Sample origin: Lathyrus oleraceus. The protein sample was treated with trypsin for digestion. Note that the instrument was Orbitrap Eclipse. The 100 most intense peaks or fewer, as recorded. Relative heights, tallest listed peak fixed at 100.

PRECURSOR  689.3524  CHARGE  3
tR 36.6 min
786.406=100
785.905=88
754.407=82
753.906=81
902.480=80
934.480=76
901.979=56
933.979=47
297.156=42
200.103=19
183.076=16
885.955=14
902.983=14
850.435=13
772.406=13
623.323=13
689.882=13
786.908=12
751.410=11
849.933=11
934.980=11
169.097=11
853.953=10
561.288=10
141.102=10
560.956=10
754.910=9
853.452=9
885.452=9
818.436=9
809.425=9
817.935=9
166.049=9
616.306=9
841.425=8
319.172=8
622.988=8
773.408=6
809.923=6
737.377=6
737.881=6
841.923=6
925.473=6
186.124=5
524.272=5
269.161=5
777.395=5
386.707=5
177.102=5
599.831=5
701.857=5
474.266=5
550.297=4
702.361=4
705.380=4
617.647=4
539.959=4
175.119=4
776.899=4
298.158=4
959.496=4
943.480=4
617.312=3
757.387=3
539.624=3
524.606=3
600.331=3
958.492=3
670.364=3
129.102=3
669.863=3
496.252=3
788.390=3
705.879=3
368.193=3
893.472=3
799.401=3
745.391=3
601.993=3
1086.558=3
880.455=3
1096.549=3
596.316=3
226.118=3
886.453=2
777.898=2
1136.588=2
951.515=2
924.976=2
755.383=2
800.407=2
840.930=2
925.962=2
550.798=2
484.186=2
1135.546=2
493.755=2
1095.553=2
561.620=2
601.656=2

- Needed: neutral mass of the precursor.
  That works out to 2065.035 Da: (m/z − 1.00728) × 3.

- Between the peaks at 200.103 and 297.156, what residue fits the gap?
  The gap equals 97.053 and corresponds to proline (P), which has a residue mass of 97.053.

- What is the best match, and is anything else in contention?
  #1 AQPAQPAGM[Oxidation]VLVDRPAEGSR (prob. 99%)

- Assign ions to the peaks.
  175.119 is y1, 183.076 is b2-NH3, 200.103 is b2, 226.118 is int(PAG), 269.161 is a3, 297.156 is b3, 298.158 is b3 iso1, 319.172 is y3, 368.193 is b4, 386.707 is y7(2+), 493.755 is y9(2+), 496.252 is b5, 550.297 is y10(2+), 550.798 is y10(2+) iso1, 599.831 is y11(2+), 600.331 is y11(2+) iso1, 616.306 is y6, 617.312 is y6 iso1, 622.988 is y18(3+), 623.323 is y18(3+) iso1, 669.863 is y13-CH4SO(2+), 670.364 is y13-CH4SO(2+) iso1, 701.857 is y13(2+), 702.361 is y13(2+) iso1, 705.380 is y14-CH4SO(2+), 705.879 is y14-CH4SO(2+) iso1, 737.377 is y14(2+), 737.881 is y14(2+) iso1, 753.906 is y15-CH4SO(2+), 754.407 is y15-CH4SO(2+) iso1, 754.910 is y15-CH4SO(2+) iso2, 755.383 is y7-NH3, 772.406 is y7, 773.408 is y7 iso1, 776.899 is y15-H2O(2+), 777.395 is y15-NH3(2+), 777.898 is y15-NH3(2+) iso1, 785.905 is y15(2+), 786.406 is y15(2+) iso1, 786.908 is y15(2+) iso2, 817.935 is y16-CH4SO(2+), 818.436 is y16-CH4SO(2+) iso1, 840.930 is y16-H2O(2+), 841.425 is y16-NH3(2+), 841.923 is y16-NH3(2+) iso1, 849.933 is y16(2+), 850.435 is y16(2+) iso1, 853.452 is y17-CH4SO(2+), 853.953 is y17-CH4SO(2+) iso1, 885.452 is y17(2+), 885.955 is y17(2+) iso1, 886.453 is y17(2+) iso2, 901.979 is y18-CH4SO(2+), 902.480 is y18-CH4SO(2+) iso1, 902.983 is y18-CH4SO(2+) iso2, 924.976 is y18-H2O(2+), 925.473 is y18-NH3(2+), 933.979 is y18(2+), 934.480 is y18(2+) iso1, 934.980 is y18(2+) iso2